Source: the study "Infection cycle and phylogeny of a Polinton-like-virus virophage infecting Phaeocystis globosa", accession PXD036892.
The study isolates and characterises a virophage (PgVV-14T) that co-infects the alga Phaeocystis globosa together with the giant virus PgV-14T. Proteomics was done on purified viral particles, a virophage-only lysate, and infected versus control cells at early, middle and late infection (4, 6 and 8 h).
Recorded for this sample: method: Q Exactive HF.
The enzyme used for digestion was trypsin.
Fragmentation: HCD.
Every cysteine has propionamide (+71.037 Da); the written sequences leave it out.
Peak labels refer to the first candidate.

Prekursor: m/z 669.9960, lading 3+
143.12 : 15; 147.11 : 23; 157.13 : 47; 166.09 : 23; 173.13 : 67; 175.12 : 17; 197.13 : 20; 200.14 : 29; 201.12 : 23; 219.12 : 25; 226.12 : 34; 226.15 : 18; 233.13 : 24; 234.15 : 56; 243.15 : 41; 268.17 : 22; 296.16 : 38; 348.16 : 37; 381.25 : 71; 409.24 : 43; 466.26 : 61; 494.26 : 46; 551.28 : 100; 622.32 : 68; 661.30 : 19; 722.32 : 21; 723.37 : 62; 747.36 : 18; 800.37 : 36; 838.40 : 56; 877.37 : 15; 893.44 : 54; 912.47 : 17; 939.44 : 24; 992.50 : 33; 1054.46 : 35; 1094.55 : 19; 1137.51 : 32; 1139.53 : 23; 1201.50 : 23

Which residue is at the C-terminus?
Lysine, i.e. K.

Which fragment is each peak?
y1 +K	147.11
y2 +S	234.15
y4 +PY	494.26
y5 +G	551.28
y6 +A	622.32
y7 +T	723.37
y8 +D	838.40
y9 +T	939.44
y10 +D	1054.46
a2	197.13
internal AGP	226.12
internal PYS	348.16

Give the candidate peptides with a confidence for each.
[-17.0265]-QLSIGVNKMDTDTAGPYSK (confident)